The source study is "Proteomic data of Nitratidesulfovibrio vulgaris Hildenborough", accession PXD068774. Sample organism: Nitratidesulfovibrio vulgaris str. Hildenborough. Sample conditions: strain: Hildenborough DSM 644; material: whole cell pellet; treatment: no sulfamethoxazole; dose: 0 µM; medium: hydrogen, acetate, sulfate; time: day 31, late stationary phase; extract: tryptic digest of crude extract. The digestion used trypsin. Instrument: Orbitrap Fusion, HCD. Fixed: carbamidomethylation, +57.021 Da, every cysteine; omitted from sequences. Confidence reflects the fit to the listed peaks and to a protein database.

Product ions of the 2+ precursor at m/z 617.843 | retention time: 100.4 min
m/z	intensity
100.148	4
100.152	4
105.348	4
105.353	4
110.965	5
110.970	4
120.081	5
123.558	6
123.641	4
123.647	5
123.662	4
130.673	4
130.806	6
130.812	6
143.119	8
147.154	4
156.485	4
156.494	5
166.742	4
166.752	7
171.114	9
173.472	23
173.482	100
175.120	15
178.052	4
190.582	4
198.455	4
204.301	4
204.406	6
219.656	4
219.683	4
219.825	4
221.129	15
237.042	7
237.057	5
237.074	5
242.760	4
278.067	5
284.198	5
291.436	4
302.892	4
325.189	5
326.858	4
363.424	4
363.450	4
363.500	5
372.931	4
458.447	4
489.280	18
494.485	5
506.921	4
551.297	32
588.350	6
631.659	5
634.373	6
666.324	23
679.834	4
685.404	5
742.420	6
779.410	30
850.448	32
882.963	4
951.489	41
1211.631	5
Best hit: GLLTALDGGVYR
Confidence in the match: 99%
Alternatives: none
Formula: C55H91N15O17
Calculated monoisotopic mass: 1233.6717 Da
Backbone bonds with an ion: 7 of 11
From protein: histidine kinase (DVU_0258, Q72FF6)
Location: 427-438
Taxon: Nitratidesulfovibrio vulgaris
Observed mass: 1233.671 Da
Order taken from the database: G1-L2, G8-Y11
Peak labels: a2 at 143.119 | b2 at 171.114 | y1 at 175.120 | b3 at 284.198 | y5 at 551.297 | y6 at 666.324 | y7 at 779.410 | y8 at 850.448 | y9 at 951.489
Apparently also in the isolation window: TFGTPHGGGGPGSGPVGVSAR (3+, m/z 617.97): y5 at 489.280 | y6 at 588.350 | y7 at 685.404 | y8 at 742.420